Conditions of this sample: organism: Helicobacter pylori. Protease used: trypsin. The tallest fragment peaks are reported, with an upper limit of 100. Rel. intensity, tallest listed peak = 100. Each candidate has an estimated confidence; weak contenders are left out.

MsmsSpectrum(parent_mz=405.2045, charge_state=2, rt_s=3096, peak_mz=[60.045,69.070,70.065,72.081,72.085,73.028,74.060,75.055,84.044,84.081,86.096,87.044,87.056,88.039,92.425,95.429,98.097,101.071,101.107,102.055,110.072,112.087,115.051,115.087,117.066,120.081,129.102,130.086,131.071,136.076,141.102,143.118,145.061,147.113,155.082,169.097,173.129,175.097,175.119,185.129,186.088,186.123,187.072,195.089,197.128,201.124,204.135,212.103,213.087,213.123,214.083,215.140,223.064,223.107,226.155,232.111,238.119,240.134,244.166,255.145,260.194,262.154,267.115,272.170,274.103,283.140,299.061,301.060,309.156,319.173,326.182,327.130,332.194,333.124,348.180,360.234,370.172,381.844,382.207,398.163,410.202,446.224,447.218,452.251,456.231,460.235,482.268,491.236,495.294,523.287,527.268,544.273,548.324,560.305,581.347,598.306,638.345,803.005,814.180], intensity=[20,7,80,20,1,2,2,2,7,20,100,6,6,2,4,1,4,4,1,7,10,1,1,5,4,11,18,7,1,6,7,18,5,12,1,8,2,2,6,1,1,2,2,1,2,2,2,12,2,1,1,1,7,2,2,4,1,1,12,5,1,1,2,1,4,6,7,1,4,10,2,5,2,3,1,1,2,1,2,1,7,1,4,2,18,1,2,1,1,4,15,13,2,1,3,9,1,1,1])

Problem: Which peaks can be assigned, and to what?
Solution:
y1 +R	175.119
y2 +S	262.154
y3 +G	319.173
y4 +H	456.231
y5 +A	527.268
y6 +A	598.306
y7²⁺ +P	348.180
b2 +GG	115.051
b3 +P	212.103
b4 +A	283.140
b6 +AH	491.236
a2	87.056
a4	255.145
internal PAA	240.134
immonium S	60.045
immonium P	70.065
immonium H	110.072
immonium R-NH3	112.087

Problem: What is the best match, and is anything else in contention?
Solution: GGPAAHGSR, near certain, 99%

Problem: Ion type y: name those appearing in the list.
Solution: y1, y2, y3, y4, y5, y6 and y7.

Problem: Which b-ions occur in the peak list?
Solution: b2, b3, b4 and b6.

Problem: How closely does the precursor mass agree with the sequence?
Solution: The calculated value is m/z 405.2043, and the resulting error is +0.6 ppm.